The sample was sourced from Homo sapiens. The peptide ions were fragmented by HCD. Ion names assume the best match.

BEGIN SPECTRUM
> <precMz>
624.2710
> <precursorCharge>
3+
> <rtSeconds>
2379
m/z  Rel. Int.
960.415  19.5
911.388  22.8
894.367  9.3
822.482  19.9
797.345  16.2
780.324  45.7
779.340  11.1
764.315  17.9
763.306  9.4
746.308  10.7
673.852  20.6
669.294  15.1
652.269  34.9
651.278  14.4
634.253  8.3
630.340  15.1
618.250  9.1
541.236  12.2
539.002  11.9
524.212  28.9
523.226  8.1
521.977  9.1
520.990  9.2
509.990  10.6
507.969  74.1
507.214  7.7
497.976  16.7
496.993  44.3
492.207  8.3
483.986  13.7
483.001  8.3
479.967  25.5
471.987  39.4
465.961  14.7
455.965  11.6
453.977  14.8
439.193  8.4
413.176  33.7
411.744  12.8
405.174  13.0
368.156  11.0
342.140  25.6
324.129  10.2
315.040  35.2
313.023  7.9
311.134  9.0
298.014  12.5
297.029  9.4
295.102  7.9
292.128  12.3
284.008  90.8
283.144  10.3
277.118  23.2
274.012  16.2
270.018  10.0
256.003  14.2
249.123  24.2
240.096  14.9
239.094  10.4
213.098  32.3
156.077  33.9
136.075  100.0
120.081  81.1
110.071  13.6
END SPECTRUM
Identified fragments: H immonium = 110.071, F immonium = 120.081, Y immonium = 136.075, y1 = 156.077, y2 = 213.098, a2 = 249.123, b2 = 277.118, YQ internal = 292.128, y3-H2O = 324.129, y3 = 342.140, b3 = 405.174, y4 = 413.176, b4 = 492.207, y5-H2O = 523.226, y5-NH3 = 524.212, y5 = 541.236, y6-H2O = 651.278, y6-NH3 = 652.269, y6 = 669.294, b7-H2O = 746.308, b7 = 764.315, y7-H2O = 779.340, y7-NH3 = 780.324, y7 = 797.345, b8-NH3 = 894.367, b8 = 911.388, y8 = 960.415
Candidate sequences:
1. FEQSASNFYQQQAEGH (99%)
Modified residues: none
Monoisotopic mass: 1869.7918 Da
Precursor mass error: -0.3 ppm
Intensity explained: 50%
Bonds covered: 12 of 15
Source protein: Bridging integrator 2 (BIN2, Q9UBW5)
Species: Homo sapiens
Residues the ladder does not order: F1-E2, A5-N7